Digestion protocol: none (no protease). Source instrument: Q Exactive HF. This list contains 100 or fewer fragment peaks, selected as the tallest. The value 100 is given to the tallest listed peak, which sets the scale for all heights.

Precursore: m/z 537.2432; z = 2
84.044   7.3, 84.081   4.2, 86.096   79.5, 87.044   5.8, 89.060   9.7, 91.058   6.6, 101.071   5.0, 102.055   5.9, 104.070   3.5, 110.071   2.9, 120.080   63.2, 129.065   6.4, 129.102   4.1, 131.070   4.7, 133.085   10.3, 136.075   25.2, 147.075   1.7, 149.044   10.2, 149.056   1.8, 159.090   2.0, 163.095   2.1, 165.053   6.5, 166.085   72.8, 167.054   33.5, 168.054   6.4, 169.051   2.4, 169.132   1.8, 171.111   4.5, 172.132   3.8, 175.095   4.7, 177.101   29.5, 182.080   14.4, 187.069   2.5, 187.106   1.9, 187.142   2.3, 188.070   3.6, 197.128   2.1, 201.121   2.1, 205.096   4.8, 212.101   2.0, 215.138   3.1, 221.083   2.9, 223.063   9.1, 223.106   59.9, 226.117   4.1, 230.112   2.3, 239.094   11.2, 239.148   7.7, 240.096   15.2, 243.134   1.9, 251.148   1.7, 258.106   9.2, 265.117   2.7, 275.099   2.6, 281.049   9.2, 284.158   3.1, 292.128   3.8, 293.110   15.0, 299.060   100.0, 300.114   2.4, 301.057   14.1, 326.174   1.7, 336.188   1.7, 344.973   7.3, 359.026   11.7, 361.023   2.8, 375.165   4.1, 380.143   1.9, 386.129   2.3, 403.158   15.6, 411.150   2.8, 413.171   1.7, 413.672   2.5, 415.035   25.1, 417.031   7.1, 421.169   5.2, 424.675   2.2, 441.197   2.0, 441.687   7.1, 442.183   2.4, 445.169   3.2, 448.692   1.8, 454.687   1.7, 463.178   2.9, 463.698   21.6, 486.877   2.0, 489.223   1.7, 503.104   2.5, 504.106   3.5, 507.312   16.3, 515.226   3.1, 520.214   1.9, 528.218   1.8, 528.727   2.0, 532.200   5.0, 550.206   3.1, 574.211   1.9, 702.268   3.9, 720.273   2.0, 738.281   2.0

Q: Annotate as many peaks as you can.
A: {"imm(E-H2O)": 84.044, "imm(L/I)": 86.096, "imm(Q)": 101.071, "a1": 102.055, "imm(F)": 120.080, "imm(Y)": 136.075, "y1": 166.085, "y2-H2O": 205.096, "y2": 223.106, "a2": 230.112, "b2-H2O": 240.096, "b2": 258.106, "y3": 336.188, "internal YES": 380.143, "b3-H2O": 403.158, "b3": 421.169, "p-NH3++": 528.727, "b4-H2O": 532.200, "b4": 550.206, "b6-H2O": 720.273, "b6": 738.281}

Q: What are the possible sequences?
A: EQYESTIGF [firm]

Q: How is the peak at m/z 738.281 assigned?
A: m/z 738.281 corresponds to b6, i.e. the first 6 residues (EQYEST), charge 1+.

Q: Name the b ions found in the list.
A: b2, b3, b4 and b6.

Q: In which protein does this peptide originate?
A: Protein 4.1 (EPB41, P11171), residues 457 to 465.

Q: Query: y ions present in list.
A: y1, y2 and y3.